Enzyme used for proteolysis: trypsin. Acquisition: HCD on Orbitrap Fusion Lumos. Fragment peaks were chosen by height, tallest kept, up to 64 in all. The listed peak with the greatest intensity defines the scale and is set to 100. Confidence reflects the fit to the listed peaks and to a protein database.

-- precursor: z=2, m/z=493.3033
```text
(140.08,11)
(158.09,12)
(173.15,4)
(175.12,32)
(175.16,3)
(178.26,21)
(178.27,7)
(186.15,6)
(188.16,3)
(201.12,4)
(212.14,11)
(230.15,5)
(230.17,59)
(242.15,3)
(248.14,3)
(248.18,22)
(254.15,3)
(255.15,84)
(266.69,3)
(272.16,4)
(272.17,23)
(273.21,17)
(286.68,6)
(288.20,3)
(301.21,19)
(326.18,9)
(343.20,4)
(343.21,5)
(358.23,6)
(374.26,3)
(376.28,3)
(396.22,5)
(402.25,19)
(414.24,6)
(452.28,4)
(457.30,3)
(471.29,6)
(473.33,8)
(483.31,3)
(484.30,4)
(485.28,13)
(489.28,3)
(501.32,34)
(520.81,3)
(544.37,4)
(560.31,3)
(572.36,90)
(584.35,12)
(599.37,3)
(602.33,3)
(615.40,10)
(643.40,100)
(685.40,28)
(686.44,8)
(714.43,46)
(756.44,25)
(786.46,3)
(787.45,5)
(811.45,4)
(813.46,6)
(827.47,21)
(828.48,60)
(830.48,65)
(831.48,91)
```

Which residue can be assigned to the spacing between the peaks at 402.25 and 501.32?
Difference 99.07, in line with valine (V) (residue mass 99.07).

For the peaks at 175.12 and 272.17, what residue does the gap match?
Here the gap is 97.05, a match for proline (P) with its residue mass of 97.05.

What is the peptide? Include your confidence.
1) (tmt)-ATVAAAPR [confident]

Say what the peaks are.
y1-NH3 158.09 | y1 175.12 | int. TV 201.12 | cleaved tag 230.17 | int. VAA 242.15 | int. TVA-H2O 254.15 | y2-NH3 255.15 | int. TVA 272.16 | y2 272.17 | a1 273.21 | b1 301.21 | y3-NH3 326.18 | int. TVAA 343.20 | y3 343.21 | a2 374.26 | b2 402.25 | y4 414.24 | a3 473.33 | b3-H2O 483.31 | prec-H2O^2 484.30 | y5 485.28 | b3 501.32 | a4 544.37 | b4 572.36 | y6 584.35 | a5 615.40 | b5 643.40 | y7 685.40 | a6 686.44 | b6 714.43